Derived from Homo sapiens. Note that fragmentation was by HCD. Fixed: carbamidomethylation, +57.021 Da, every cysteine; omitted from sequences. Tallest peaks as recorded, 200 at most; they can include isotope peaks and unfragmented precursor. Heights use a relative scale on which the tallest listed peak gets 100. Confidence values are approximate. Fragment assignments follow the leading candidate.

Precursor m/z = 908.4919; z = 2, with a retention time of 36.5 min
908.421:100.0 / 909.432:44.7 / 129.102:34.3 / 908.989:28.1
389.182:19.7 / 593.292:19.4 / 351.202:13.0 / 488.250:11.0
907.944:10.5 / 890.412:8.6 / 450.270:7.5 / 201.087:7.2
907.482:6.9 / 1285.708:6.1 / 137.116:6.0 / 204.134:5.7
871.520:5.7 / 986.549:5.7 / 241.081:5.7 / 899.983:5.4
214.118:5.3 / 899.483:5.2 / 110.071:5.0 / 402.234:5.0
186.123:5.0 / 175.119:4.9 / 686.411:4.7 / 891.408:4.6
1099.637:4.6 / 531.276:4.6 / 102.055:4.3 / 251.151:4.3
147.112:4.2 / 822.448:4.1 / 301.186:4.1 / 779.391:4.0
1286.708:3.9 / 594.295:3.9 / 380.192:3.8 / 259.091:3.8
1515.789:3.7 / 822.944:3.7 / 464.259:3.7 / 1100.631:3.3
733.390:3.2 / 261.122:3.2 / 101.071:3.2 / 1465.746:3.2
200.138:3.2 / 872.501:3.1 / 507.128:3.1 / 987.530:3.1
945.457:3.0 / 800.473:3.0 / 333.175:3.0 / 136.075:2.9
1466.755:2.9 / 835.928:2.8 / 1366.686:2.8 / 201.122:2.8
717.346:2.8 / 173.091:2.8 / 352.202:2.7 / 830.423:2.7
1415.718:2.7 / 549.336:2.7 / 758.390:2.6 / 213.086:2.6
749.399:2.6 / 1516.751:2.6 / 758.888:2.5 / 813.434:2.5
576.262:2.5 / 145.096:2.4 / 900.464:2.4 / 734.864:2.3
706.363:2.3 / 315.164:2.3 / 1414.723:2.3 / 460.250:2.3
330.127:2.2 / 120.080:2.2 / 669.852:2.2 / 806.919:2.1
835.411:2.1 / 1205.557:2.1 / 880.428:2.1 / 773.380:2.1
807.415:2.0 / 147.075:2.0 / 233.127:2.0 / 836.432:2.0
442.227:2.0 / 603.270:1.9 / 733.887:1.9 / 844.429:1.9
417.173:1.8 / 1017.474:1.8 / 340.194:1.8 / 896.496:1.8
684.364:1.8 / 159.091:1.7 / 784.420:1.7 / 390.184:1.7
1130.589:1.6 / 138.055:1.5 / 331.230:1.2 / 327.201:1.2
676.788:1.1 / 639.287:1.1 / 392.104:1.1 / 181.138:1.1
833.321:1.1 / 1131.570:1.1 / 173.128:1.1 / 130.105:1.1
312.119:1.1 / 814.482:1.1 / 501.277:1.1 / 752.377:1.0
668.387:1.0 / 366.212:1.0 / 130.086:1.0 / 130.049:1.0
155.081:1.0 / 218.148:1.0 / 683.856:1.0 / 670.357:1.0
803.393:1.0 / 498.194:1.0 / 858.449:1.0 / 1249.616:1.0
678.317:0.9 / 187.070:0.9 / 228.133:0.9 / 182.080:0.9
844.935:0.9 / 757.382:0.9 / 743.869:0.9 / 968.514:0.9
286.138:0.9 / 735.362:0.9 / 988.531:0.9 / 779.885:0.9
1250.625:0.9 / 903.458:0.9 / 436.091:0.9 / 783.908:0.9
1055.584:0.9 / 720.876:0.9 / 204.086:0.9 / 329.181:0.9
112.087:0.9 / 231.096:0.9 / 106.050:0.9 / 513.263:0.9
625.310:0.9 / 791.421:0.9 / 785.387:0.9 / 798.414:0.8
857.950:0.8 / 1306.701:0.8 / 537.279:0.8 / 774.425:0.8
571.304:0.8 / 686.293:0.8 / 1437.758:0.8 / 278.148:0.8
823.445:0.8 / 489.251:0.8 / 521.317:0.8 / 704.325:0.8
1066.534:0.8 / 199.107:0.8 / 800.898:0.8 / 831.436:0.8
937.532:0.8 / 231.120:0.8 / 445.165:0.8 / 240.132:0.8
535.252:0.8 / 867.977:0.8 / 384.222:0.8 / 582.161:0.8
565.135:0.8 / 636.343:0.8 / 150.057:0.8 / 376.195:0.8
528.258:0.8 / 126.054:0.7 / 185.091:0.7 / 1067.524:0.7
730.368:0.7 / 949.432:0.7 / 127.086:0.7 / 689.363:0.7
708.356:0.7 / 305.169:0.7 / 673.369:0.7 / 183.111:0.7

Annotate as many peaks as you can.
m/z 147.112: y1+
m/z 204.134: y2+
m/z 351.202: y3+
m/z 450.270: y4+
m/z 549.336: y5+
m/z 686.411: y6+
m/z 814.482: y7+
m/z 871.520: y8+
m/z 986.549: y9+
m/z 1099.637: y10+
m/z 1285.708: y11+
m/z 1414.723: y12+
m/z 1515.789: y13+
m/z 758.390: y13++
m/z 822.448: y14++
m/z 857.950: y15++
m/z 173.091: b2+
m/z 301.186: b3+
m/z 402.234: b4+
m/z 531.276: b5+
m/z 717.346: b6+
m/z 830.423: b7+
m/z 945.457: b8+
m/z 1130.589: b10+
m/z 1366.686: b12+
m/z 683.856: b12++
m/z 1465.746: b13+
m/z 733.390: b13++
m/z 806.919: b14++
m/z 129.102: y1-H2O+
m/z 130.086: y1-NH3+
m/z 186.123: y2-H2O+
m/z 968.514: y9-H2O+
m/z 749.399: y13-H2O++
m/z 813.434: y14-H2O++
m/z 155.081: b2-H2O+
m/z 384.222: b4-H2O+
m/z 513.263: b5-H2O+
m/z 1249.616: b11-H2O+
m/z 625.310: b11-H2O++
m/z 798.414: b14-NH3++
m/z 145.096: a2+
m/z 689.363: a6+
m/z 899.483: parent-H2O++
m/z 286.138: internal-LDG
m/z 417.173: internal-TEW
m/z 102.055: Imm-E
m/z 110.071: Imm-H
m/z 120.080: Imm-F
m/z 159.091: Imm-W
m/z 130.105: y1-H2O+ M+1
m/z 352.202: y3+ M+1
m/z 733.887: b13++ M+1
m/z 758.888: y13++ M+1
m/z 807.415: b14++ M+1
m/z 822.944: y14++ M+1
m/z 823.445: y14++ M+2
m/z 858.449: y15++ M+1
m/z 899.983: parent-H2O++ M+1
m/z 1100.631: y10+ M+1
m/z 1250.625: b11-H2O+ M+1
m/z 1286.708: y11+ M+1
m/z 1415.718: y12+ M+1
m/z 1466.755: b13+ M+1

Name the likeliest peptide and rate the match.
TAKTEWLDGKHVVFGK (99%)